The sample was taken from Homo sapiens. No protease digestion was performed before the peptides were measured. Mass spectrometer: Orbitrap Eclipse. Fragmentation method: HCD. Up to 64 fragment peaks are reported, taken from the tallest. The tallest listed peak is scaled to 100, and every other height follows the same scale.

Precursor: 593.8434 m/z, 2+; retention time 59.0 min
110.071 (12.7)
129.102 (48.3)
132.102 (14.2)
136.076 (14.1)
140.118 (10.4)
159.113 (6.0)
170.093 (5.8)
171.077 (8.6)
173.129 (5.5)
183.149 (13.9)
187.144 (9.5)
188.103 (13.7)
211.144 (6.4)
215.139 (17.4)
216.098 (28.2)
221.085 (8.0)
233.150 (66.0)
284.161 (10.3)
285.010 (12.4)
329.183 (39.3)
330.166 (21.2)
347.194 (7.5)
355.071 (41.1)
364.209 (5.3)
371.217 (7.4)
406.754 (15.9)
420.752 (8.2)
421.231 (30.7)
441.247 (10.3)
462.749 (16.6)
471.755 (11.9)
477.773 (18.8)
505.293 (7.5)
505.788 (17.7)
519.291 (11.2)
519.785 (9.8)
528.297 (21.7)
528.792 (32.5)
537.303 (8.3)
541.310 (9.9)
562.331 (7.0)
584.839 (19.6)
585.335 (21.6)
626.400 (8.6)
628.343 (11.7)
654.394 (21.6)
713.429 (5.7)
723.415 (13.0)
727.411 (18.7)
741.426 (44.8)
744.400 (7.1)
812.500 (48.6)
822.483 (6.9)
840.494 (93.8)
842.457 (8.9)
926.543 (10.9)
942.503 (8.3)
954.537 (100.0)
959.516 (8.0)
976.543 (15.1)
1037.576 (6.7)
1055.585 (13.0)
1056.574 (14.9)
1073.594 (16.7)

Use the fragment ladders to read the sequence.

The neutral mass is 1185.672 Da for the 2+ precursor at m/z 593.8434.

y ions read from the C-terminal end; the starting point is water plus a proton (19.018):
y1 132.102: +113.084 = L/I
y2 233.150: +101.048 = T
y3 347.194: +114.044 = N
y(n) 976.543: +629.349 = a gap, left open
y(n) 1073.594: +97.051 = P
Remainder from the last y ion to MH+: 113.09 = L/I

Stepping through the b ions from the N-terminus, beginning from a proton (1.007):
b2 211.144: +210.137 = a gap that fits L/I + P (order open)
b(n) 541.310: +330.166 = a gap, left open
b(n) 654.394: +113.084 = L/I
b(n) 741.426: +87.032 = S
b(n) 840.494: +99.068 = V
b(n) 954.537: +114.043 = N
b(n) 1055.585: +101.048 = T
Last b ion to MH+ minus water: 113.08 = L/I

The steps fix LP(330.166 Da)LSVNTL, where a mass stands for residues that they leave open. L is written for L/I.

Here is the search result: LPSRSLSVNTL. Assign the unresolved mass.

Gap 330.166 -> SRS (330.165)
Whole peptide: calculated 1185.672 Da, measured 1185.672.

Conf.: almost certain
Assignments: 954.537: b9; 840.494: b8; 233.150: y2; 812.500: a8; 741.426: b7; 329.183: y3-H2O; 528.792: y10-NH3(2+); 216.098: internal-NT; 528.297: b10(2+); 585.335: p-NH3(2+); 654.394: b6; 330.166: y3-NH3; 584.839: p-H2O(2+); 477.773: b9(2+); 215.139: y2-H2O; 1073.594: y10; 976.543: y9; 1056.574: y10-NH3; 132.102: y1; 183.149: a2; 188.103: internal-NT-CO; 1055.585: b10; 723.415: b7-H2O; 628.343: internal-PSRSLS; 519.291: b10-H2O(2+); 926.543: a9; 541.310: b5; 519.785: b10-NH3(2+); 626.400: a6; 537.303: y10(2+); 420.752: b8(2+); 959.516: y9-NH3; 347.194: y3; 371.217: b7(2+); 822.483: b8-H2O; 1037.576: b10-H2O; 211.144: b2; 713.429: a7